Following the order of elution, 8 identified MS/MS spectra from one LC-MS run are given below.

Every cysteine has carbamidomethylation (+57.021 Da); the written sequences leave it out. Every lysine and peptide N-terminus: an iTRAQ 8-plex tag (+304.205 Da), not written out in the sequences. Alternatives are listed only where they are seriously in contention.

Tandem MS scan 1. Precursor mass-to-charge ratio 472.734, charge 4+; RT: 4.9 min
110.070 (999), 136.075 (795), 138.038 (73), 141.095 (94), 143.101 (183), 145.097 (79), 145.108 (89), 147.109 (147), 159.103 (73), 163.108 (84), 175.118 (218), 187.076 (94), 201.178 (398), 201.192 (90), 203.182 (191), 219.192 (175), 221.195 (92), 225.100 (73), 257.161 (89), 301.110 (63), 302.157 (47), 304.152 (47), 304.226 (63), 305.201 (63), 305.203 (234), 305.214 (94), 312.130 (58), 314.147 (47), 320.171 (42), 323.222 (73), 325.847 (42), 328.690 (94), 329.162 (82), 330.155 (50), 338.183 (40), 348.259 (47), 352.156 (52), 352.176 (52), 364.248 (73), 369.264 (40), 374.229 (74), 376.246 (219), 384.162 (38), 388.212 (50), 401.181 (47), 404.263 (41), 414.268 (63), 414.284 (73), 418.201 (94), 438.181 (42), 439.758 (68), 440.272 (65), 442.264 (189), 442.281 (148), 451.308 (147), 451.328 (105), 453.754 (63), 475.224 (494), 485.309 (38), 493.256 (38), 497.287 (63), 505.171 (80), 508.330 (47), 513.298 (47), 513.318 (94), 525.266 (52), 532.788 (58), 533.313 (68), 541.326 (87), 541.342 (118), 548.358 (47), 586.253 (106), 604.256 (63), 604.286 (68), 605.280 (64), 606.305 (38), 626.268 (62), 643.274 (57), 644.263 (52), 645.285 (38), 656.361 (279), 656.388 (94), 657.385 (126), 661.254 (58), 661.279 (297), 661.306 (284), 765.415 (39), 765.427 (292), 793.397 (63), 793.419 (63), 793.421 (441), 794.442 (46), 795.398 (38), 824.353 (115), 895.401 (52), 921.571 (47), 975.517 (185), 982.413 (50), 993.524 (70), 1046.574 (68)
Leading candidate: HVDHISAYGEGNER 99%
Mods: only the fixed ones
Peak assignments:
immonium H: 110.070
immonium Y: 136.075
y4: 475.224
b4: 793.421
y6: 661.279
a4: 765.427
b3: 656.361
y1: 175.118
b1: 442.264
b6-H2O: 975.517
b2: 541.342
y7: 824.353
y5-H2O: 586.253
b3(2+): 328.690
y3: 418.201
a1: 414.284
b6: 993.524
b7-H2O: 1046.574
int. EGN: 301.110
b5(2+): 453.754
y5: 604.256
b7(2+): 532.788
y6-H2O: 643.274
int. VDH: 352.156
y6-NH3: 644.263
y8: 895.401
b4-H2O(2+): 388.212
y9: 982.413
y3-NH3: 401.181

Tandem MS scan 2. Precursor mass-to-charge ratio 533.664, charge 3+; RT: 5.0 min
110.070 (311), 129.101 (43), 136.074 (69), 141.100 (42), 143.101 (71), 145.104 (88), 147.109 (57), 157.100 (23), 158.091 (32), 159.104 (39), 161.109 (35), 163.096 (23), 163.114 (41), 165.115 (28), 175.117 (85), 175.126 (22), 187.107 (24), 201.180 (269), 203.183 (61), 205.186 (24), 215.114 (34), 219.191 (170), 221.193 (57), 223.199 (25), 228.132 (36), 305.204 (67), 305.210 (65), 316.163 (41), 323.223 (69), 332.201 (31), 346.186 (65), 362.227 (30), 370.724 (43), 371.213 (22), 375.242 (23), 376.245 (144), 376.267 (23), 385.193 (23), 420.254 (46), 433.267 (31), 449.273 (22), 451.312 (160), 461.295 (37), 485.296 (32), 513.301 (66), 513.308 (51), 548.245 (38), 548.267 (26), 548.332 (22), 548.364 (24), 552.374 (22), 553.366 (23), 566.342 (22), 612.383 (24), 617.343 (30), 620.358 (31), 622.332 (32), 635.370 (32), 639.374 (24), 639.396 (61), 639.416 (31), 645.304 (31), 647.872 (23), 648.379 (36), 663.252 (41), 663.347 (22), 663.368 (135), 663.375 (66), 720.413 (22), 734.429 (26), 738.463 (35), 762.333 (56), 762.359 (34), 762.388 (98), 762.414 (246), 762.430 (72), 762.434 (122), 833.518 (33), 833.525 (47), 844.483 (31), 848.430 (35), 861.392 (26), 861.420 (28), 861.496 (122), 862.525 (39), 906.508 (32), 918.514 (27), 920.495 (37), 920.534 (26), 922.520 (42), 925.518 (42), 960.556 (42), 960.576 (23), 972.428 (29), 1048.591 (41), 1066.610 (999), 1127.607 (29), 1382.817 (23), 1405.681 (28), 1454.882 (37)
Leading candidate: RSDVVVSTK 90%
Mods: only the fixed ones
Peak assignments:
y1: 451.312
b5: 861.496
b4: 762.434
b3: 663.375
whole tag: 305.210
y3: 639.396
y4: 738.463
a3: 635.370
b5-NH3: 844.483
b6: 960.576
y2: 552.374

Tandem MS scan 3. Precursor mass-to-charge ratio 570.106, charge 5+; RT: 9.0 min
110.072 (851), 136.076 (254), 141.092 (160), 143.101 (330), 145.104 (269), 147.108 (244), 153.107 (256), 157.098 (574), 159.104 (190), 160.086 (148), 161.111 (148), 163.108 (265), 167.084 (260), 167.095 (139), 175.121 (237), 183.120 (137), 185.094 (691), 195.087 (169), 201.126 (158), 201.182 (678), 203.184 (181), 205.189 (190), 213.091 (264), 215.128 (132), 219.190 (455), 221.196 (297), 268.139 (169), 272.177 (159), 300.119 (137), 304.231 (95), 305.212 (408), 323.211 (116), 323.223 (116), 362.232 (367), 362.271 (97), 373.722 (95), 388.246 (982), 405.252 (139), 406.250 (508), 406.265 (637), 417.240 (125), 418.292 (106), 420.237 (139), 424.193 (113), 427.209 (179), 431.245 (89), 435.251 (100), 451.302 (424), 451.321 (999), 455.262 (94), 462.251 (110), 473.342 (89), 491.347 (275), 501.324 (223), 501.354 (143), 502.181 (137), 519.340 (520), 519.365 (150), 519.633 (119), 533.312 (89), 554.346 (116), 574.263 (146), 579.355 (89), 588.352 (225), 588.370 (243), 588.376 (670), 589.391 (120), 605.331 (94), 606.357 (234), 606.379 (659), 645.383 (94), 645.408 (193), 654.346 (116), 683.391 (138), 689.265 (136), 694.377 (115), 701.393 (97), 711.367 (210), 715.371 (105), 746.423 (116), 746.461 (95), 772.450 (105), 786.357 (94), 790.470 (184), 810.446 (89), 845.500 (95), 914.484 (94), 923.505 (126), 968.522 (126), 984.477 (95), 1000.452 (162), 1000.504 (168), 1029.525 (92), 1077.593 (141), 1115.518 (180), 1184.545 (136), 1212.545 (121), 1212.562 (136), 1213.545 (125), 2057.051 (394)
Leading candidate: TLSPSPDSSDQRPTVEVTGHK 99%
Mods: only the fixed ones
Protein: Exosome complex component (Ahy_B09g097262, A0A444XNT4)
Position in protein: 54-74
Peak assignments:
y1: 451.321
immonium H: 110.072
y2: 588.376
b3: 606.379
b1: 406.265
b2: 519.340
whole tag: 305.212
y16: 2057.051
a2: 491.347
b3-H2O: 588.370
y3: 645.408
b5: 790.470
int. SPD: 300.119
int. PDSSD: 502.181
y17(3+): 715.371
b5-H2O: 772.450
y4(2+): 373.722
y5: 845.500
y14-NH3(2+): 914.484

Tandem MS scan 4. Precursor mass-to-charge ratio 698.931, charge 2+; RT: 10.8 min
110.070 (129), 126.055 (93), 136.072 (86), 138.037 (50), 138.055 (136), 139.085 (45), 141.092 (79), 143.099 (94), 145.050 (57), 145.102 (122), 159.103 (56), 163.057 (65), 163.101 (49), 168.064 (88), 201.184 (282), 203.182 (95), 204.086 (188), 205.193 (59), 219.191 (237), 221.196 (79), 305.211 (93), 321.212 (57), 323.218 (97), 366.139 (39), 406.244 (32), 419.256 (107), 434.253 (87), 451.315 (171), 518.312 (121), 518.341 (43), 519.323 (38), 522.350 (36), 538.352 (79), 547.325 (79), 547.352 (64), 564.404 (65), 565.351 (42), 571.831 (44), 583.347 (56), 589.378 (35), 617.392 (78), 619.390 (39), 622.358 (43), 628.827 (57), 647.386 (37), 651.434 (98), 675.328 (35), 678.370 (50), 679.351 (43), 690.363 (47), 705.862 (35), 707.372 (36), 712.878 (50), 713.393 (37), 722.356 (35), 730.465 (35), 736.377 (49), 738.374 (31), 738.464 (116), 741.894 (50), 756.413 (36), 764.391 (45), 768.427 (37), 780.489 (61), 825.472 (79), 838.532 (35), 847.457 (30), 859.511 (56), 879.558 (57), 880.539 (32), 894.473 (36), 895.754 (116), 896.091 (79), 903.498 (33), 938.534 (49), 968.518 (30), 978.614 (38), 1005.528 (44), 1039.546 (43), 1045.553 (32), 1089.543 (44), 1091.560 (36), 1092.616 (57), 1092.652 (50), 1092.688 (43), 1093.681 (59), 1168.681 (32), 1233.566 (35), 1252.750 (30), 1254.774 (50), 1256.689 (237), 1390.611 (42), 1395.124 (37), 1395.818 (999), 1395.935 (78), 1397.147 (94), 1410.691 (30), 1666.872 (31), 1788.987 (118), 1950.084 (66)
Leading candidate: NVVLESK 90%
Mods: only the fixed ones
Peak assignments:
y1: 451.315
b1: 419.256
whole tag: 305.211
y2: 538.352
b3: 617.392
y4: 780.489
y5: 879.558
b5: 859.511
y6: 978.614
b4: 730.465

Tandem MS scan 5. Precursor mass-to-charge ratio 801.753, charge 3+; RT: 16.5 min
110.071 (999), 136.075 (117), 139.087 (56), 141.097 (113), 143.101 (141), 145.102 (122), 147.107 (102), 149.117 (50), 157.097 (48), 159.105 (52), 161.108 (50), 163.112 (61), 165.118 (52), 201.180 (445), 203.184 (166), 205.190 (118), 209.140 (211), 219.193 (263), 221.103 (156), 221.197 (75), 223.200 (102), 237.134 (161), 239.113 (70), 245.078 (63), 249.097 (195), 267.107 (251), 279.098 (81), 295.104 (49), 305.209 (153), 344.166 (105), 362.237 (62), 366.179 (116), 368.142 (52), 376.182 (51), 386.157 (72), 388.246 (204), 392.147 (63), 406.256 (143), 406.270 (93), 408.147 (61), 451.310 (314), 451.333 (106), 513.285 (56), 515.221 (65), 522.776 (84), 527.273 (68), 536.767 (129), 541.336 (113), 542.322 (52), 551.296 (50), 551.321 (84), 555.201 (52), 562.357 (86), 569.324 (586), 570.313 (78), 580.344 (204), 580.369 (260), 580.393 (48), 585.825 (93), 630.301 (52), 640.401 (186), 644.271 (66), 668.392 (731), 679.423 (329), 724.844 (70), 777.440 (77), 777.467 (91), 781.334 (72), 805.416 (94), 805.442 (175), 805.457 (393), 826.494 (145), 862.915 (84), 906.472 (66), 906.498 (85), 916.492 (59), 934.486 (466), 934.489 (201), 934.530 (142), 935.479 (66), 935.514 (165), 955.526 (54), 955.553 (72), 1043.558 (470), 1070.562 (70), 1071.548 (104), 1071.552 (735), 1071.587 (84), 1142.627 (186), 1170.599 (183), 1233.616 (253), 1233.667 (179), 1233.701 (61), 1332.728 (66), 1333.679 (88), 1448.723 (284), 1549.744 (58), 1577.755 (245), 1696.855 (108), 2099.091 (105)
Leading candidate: TYVHEHVYDEFVEK 99%
Mods: only the fixed ones
Protein: aldehyde dehydrogenase (NAD(+)) (Ahy_A03g011066, A0A445DPK7)
Position in protein: 371-384
Peak assignments:
immonium H: 110.071
b6: 1071.552
b3: 668.392
b2: 569.324
a6: 1043.558
b4: 805.457
y3: 679.423
y1: 451.310
b9: 1448.723
y2: 580.369
y7: 1233.616
int. HE: 267.107
b10: 1577.755
int. VH-CO: 209.140
b5: 934.489
int. HE-H2O: 249.097
a3: 640.401
a7: 1142.627
b7: 1170.599
int. VH: 237.134
y4: 826.494
b1: 406.256
immonium Y: 136.075
int. VHE: 366.179
a2: 541.336
b7(2+): 585.825
b8: 1333.679
y2-H2O: 562.357
a5: 906.498
b2-H2O: 551.321
b11(2+): 862.915
int. YD: 279.098
y5: 955.553
int. HE-CO: 239.113
y6: 1070.562
b6-H2O(2+): 527.273
int. HVYD: 515.221
int. DEF: 392.147
int. DE: 245.078
b5-H2O: 916.492

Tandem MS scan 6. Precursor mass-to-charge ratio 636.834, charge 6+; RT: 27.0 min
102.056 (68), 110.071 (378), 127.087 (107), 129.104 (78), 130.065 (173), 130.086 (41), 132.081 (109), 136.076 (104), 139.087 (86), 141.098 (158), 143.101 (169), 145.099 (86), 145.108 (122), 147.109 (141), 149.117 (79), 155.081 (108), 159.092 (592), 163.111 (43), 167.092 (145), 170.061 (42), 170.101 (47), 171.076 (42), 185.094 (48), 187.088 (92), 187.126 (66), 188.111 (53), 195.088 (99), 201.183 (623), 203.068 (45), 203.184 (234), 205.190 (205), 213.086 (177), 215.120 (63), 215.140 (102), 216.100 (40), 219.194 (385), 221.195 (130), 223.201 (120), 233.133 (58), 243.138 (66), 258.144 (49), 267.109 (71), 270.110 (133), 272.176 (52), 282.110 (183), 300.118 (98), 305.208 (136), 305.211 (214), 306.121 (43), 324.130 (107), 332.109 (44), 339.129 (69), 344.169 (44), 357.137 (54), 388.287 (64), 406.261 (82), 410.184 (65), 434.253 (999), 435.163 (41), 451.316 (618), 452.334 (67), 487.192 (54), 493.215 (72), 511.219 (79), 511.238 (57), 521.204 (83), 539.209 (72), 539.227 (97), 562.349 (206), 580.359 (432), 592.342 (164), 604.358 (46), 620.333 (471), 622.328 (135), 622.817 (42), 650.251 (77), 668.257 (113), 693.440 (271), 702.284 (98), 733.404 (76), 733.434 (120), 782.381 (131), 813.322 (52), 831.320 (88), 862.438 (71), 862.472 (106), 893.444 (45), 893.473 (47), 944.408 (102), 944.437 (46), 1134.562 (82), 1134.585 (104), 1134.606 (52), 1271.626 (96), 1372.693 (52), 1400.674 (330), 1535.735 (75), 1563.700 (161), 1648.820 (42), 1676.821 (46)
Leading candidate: EWLESQGHEYIVTDDKEGPDSVLEK 99%
Mods: only the fixed ones
Protein: Formate dehydrogenase, mitochondrial (Ahy_A05g022553, A0A444Z225)
Position in protein: 66-90
Peak assignments:
b1: 434.253
y1: 451.316
immonium W: 159.092
b2: 620.333
y2: 580.359
immonium H: 110.071
b9: 1400.674
y3: 693.440
whole tag: 305.211
y2-H2O: 562.349
int. PDS-H2O: 282.110
a2: 592.342
b10(2+): 782.381
int. GHE: 324.130
b4: 862.472
immonium Y: 136.076
int. PDS: 300.118
b8: 1271.626
a1: 406.261
b7: 1134.562
b3: 733.404
immonium E: 102.056
int. GHEY: 487.192
int. GPDS: 357.137
b11: 1676.821
int. TDD: 332.109
int. GHE-H2O: 306.121
a11: 1648.820

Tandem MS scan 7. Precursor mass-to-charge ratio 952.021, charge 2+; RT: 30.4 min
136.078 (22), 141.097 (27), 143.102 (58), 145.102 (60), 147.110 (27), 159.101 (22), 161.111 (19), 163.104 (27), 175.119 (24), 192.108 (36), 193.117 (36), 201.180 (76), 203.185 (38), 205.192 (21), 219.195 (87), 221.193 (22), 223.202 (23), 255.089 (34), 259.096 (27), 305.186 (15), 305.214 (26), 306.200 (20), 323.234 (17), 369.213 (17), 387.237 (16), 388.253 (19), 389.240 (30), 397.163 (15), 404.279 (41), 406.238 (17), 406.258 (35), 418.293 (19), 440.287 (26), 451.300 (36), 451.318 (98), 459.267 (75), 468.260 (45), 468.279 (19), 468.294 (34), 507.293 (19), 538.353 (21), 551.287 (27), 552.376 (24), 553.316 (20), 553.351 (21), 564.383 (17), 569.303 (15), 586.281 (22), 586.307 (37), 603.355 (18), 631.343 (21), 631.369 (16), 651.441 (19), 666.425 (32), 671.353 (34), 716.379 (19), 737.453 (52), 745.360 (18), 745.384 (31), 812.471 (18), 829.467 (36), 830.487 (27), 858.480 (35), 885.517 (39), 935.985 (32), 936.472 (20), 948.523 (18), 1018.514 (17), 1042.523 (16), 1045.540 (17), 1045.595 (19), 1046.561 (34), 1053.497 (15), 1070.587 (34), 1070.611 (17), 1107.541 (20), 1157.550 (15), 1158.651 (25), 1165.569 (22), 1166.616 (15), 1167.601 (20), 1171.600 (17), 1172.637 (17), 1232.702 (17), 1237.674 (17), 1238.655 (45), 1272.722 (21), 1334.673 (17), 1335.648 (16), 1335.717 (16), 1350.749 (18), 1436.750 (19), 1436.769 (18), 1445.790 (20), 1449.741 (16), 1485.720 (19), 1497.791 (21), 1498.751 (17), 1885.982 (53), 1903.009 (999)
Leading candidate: YYNLCFSSLK 90%
Mods: only the fixed ones
Peak assignments:
y1: 451.318
y5: 885.517
b4: 858.480
b3: 745.384
whole tag: 305.214
a1: 440.287
y7: 1158.651
immonium Y: 136.078
b6: 1165.569
b2: 631.343
b1: 468.279
y3: 651.441
a2: 603.355
b5: 1018.514

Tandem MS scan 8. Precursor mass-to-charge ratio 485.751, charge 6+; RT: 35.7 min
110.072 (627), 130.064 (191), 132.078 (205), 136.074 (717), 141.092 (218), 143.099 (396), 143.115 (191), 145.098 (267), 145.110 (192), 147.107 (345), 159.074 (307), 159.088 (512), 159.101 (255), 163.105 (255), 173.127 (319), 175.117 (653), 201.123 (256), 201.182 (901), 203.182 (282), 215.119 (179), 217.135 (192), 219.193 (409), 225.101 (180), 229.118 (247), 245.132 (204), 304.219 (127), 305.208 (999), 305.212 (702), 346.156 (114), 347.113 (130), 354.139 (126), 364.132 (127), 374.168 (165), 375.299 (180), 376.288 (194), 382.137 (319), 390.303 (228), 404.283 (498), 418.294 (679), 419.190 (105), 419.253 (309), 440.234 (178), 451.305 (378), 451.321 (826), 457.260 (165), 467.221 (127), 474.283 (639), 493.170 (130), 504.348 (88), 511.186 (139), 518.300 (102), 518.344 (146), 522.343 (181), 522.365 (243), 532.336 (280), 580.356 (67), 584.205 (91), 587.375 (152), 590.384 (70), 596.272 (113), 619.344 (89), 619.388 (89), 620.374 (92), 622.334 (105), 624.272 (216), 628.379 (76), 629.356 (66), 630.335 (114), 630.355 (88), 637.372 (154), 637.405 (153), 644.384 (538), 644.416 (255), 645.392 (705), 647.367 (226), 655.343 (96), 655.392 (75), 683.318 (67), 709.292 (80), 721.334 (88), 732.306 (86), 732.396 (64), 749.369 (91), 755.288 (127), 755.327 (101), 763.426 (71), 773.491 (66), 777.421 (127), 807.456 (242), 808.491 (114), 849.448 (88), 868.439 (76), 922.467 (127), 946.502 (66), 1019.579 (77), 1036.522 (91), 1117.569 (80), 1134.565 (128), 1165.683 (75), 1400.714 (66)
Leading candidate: VNQMIEDHEPFEGESLLDAK 90%
Mods: only the fixed ones
Peak assignments:
y1: 451.321
whole tag: 305.212
immonium H: 110.072
b1: 404.283
y2: 522.365
a1: 376.288
y3: 637.372
b7: 1134.565
b4: 777.421
b10(2+): 749.369
y2-H2O: 504.348
b7-NH3: 1117.569
b3-H2O: 628.379
b3-NH3: 629.356

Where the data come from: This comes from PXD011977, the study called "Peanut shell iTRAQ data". The sample was obtained from Arachis hypogaea. The sample: run type: fraction series; material: shell; extract: high-pH reversed-phase peptide fraction; itraq channels: mixed treatment conditions. Proteolytic enzyme: trypsin. The data come from TripleTOF 5600.